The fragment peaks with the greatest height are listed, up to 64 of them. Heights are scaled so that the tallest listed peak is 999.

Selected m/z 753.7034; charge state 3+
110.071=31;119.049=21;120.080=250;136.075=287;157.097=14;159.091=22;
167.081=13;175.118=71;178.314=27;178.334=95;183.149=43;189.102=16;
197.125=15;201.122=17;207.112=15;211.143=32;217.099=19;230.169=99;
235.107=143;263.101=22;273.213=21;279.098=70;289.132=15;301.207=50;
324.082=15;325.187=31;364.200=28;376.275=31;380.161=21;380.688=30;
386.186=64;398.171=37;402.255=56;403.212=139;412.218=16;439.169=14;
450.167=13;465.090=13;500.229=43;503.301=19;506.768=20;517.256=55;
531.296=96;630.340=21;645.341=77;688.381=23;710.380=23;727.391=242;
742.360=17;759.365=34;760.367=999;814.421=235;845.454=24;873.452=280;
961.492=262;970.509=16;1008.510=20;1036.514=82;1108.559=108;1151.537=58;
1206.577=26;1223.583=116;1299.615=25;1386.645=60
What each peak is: immonium F = 120.080; immonium Y = 136.075; y1 = 175.118; int. PL-CO = 183.149; int. FS-CO = 207.112; int. PL = 211.143; int. FS-H2O = 217.099; intact tag = 230.169; int. FS = 235.107; int. N[+0.9840]F = 263.101; a1 = 273.213; int. YN[+0.9840] = 279.098; y2-NH3 = 289.132; b1 = 301.207; int. PLN = 325.187; y6 2+ = 364.200; y3-NH3 = 386.186; b2 = 402.255; y3 = 403.212; int. SPLN = 412.218; y4-NH3 = 500.229; a3 = 503.301; y4 = 517.256; b3 = 531.296; y5 = 630.340; b4 = 645.341; y6 = 727.391; b5-H2O = 742.360; b5 = 760.367; y7 = 814.421; a6 = 845.454; b6 = 873.452; y8 = 961.492; b7 = 1036.514; y9 = 1108.559; b8 = 1151.537; y10 = 1223.583; y11 = 1386.645
Peptide call: [+229.1629]-ATENDIYN[+0.9840]FFSPLNPMR
Confidence: firm
Could also be: none
Elemental formula: C99[13C]4H152N23[15N]O31S
Monoisotopic mass: 2258.0881 Da
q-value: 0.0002
Source protein: Heterogeneous nuclear ribonucleoprotein H2 (HNRNPH2, P55795)
Position in protein: 300-316
Species: Homo sapiens
Stretches of unproven order: P15-M16

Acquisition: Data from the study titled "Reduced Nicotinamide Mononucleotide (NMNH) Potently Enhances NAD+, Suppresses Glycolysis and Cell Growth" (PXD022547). Sample origin: Homo sapiens. Experimental condition: material: cultured cells. Proteolysis was carried out with trypsin. Measured on Orbitrap Fusion Lumos (HCD).